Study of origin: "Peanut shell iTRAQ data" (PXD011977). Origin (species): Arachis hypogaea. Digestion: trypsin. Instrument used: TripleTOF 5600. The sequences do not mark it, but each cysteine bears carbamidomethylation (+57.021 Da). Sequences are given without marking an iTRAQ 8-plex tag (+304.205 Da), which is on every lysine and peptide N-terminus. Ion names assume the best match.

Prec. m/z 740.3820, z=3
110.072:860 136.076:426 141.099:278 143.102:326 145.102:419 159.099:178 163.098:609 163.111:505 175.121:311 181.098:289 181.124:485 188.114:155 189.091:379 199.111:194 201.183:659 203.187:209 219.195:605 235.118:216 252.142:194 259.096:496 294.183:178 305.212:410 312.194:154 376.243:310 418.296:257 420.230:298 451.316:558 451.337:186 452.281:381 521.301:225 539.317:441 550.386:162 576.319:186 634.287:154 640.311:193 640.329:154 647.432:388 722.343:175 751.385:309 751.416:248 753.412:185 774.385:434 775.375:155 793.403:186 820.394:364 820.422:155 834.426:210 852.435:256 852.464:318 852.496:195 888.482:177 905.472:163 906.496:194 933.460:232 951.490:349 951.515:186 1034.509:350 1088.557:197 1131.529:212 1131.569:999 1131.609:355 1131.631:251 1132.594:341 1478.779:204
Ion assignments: 175.12 [y1], 634.29 [y5], 820.39 [y7], 933.46 [y8], 1034.51 [y9], 1131.57 [y10], 452.28 [b1], 539.32 [b2], 751.39 [b4], 852.44 [b5], 951.52 [b6], 1088.56 [b7], 521.30 [b2-H2O], 834.43 [b5-H2O], 820.42 [b13-NH3^2], 110.07 [imm H], 305.21 [intact tag]
Putative peptide: FSPN(deam)TVHPTIVSASWDR
Est. probability: 0.95
Modified residues: deamidation on N4; Monoisotopic mass: 2218.1325 Da; Protein: Uncharacterized protein (Ahy_B05g075272, A0A444Z0X7); Taxon: Arachis hypogaea